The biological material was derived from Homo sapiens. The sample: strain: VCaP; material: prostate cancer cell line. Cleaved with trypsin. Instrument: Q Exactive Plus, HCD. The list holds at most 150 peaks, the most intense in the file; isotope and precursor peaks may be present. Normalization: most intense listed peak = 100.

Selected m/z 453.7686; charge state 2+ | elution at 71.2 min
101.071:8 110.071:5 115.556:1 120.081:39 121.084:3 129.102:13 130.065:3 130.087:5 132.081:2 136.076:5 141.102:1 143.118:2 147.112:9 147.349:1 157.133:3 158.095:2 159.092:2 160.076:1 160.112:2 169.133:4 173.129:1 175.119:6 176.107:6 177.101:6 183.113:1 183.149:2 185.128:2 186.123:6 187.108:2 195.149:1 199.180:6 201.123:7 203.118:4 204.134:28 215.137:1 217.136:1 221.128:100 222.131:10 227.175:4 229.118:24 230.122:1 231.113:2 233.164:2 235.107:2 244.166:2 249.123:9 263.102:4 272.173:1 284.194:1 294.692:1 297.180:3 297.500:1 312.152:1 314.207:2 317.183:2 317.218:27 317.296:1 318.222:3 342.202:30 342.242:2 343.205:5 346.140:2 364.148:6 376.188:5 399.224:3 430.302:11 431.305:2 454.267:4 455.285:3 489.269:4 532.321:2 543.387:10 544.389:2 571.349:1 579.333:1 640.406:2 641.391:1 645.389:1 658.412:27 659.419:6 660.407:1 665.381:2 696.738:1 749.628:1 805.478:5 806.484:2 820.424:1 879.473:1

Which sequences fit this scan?
TFDLLIGK
Assignment confidence: 0.99

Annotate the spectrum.
- a2, 221.128
- imm F, 120.081
- internal DLL, 342.202
- y2, 204.134
- y6, 658.412
- y3, 317.218
- internal DL, 229.118
- y1-H2O, 129.102
- y4, 430.302
- a2+i, 222.131
- y5, 543.387
- b2, 249.123
- y1, 147.112
- internal DL-CO, 201.123
- internal LL-CO, 199.180
- y6+i, 659.419
- b3, 364.148
- y2-H2O, 186.123
- internal FDL, 376.188
- y1-NH3, 130.087
- y7, 805.478
- internal DLL+i, 343.205
- internal FD, 263.102
- internal LL, 227.175
- internal FDLL, 489.269
- internal DLLI, 455.285
- imm F+i, 121.084
- y3+i, 318.222
- y5+i, 544.389
- y7+i, 806.484
- b2-H2O, 231.113
- y2-NH3, 187.108
- y4+i, 431.305
- b3-H2O, 346.140
- internal FD-CO, 235.107
- y6-H2O, 640.406
- y6-NH3, 641.391
- internal LIG, 284.194
- internal DL+i, 230.122

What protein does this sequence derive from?
Arginase-2, mitochondrial (ARG2, P78540), residues 234 to 241.